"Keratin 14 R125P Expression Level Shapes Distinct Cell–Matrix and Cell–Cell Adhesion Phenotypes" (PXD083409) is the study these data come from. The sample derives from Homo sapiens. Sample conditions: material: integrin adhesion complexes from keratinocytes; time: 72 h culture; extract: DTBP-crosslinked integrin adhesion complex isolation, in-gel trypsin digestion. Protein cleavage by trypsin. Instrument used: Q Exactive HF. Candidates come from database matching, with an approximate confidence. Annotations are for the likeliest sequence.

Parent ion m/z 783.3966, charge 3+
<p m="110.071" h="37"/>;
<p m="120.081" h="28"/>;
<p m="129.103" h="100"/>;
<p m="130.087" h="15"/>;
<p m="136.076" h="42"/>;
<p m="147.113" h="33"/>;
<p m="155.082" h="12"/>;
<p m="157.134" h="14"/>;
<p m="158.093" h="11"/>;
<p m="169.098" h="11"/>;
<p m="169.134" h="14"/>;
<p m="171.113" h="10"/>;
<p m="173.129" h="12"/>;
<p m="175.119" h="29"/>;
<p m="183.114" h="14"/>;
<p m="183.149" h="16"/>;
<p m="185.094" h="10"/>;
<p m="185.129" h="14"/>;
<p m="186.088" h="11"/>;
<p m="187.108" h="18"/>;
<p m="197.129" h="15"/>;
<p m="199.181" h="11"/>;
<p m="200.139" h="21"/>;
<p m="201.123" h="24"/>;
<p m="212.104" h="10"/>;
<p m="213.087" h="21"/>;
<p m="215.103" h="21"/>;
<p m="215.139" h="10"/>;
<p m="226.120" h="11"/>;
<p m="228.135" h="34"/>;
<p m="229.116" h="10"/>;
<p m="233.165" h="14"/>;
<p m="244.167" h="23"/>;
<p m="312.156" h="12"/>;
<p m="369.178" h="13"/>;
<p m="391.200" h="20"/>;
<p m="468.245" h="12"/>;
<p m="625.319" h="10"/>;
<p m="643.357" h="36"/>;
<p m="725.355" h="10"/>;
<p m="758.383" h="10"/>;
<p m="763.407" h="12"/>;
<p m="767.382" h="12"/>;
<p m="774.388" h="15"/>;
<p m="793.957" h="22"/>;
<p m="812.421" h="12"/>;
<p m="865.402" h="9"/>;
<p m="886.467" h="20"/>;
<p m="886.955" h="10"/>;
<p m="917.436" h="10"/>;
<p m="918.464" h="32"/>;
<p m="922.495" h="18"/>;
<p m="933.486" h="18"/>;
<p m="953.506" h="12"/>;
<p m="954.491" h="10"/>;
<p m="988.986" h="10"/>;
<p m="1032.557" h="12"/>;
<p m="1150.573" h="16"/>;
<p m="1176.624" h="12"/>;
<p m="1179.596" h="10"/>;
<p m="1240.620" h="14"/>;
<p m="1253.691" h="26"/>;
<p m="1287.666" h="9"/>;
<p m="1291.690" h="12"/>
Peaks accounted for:
  147.113 y1 +K
  244.167 y2 +P
  391.200 y3 +M(+15.99)
  1240.620 y10
  812.421 y14(2+)
  918.464 y16(2+) +PD
  215.103 b2 +VD
  725.355 b7
  129.103 y1-H2O
  130.087 y1-NH3
  954.491 y7-NH3
  1176.624 y10-CH4SO
  886.467 y16-CH4SO(2+)
  187.108 a2
  312.156 int PDV
  369.178 int PDVG
  468.245 int PDVGV
  110.071 immonium H
Proposed peptide: VDINAPDVGVQGPDW(+15.99)HLKM(+15.99)PK [35%]